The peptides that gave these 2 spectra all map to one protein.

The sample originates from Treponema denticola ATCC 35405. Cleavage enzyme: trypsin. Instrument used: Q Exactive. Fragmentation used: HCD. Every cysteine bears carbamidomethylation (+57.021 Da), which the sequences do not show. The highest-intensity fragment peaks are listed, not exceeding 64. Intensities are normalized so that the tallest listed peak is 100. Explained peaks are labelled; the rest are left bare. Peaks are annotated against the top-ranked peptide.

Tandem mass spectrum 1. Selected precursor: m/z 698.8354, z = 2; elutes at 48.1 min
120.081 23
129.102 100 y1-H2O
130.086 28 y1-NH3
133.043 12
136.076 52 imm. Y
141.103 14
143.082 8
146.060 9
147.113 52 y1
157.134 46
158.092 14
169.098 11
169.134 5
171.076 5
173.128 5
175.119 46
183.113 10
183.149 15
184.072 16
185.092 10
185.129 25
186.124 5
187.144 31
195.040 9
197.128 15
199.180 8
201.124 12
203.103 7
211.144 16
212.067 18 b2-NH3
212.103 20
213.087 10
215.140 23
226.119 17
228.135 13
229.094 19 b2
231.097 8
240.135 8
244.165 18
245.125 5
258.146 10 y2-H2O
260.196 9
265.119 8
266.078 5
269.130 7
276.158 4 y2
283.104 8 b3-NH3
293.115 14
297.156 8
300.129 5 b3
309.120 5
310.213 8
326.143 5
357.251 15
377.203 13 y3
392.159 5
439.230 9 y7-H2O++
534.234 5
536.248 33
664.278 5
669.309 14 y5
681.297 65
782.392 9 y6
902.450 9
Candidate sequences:
  NNADSLIYQ(deam)TEK, near certain

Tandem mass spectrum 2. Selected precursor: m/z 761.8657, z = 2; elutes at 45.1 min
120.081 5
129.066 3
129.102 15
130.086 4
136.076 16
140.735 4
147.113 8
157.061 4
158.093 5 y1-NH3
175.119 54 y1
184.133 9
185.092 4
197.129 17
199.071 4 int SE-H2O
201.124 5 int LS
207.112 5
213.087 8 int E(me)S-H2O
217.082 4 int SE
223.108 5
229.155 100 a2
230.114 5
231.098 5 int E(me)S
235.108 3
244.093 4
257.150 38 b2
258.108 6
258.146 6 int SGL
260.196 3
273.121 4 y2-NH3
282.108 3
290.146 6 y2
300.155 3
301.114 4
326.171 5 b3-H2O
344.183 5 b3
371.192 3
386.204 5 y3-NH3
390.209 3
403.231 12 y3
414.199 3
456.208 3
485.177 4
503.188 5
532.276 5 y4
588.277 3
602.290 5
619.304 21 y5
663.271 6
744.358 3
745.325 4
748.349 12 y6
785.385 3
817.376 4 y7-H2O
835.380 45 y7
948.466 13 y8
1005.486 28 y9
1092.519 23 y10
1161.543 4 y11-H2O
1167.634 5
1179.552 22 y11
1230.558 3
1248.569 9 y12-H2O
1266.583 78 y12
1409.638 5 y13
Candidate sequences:
  IE(me)SSSGLSESEIDR, very likely

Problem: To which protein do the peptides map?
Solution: Chaperone protein DnaK (dnaK, Q73Q16).

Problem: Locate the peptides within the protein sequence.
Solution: IESSSGLSESEIDR (495-508), NNADSLIYQTEK (531-542).

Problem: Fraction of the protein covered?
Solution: Covered: 26 of 646 residues = 4%.